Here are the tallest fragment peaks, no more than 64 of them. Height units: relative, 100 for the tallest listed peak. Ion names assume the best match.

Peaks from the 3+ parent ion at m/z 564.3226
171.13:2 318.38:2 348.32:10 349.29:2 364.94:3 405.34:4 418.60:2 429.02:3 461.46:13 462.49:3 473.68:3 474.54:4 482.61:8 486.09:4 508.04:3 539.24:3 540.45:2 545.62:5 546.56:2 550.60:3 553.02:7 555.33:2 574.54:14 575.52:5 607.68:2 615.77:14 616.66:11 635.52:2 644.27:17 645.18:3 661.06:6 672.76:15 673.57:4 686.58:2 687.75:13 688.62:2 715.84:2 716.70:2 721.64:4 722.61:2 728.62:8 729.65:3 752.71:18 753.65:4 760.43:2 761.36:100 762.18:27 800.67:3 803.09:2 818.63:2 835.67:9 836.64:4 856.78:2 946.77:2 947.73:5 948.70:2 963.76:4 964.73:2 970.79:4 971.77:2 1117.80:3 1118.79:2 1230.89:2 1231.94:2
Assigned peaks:
761.36,y13++
644.27,y11++
672.76,b12++
574.54,y5
615.77,b11++ or b6
687.75,y12++
461.46,y4
348.32,y3
835.67,y7
482.61,y8++
728.62,b7
575.52,y5 isotope
721.64,y6
836.64,y7 isotope
405.34,b4
486.09,b9++
963.76,y8
970.79,b9
1117.80,b10
729.65,b7 isotope
462.49,y4 isotope
429.02,b8++
364.94,b7++
550.60,b10-H2O++
1118.79,b10 isotope
1230.89,b11
722.61,y6 isotope
971.77,b9 isotope
418.60,y7++
318.38,b3
1231.94,b11 isotope
964.73,y8 isotope
Interpretation: AVFSPLIQNFLLSNK
Confidence: confident
Modified residues: none
Chemical formula: C80H127N19O21
Explained intensity: 68%
Neutral mass: 1689.946 Da
Stretches of unproven order: A1-V2, P5-I7, S13-K15

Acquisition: The sample originates from Selaginella moellendorffii. Sample conditions: run type: fraction series; material: green tissue; extract: native protein extract, size exclusion chromatography; fraction: SEC fraction 23. The enzyme used for digestion was trypsin. The mass spectrometer was Orbitrap Fusion Lumos. Fragments were measured at unit resolution, so match them within 0.5 m/z.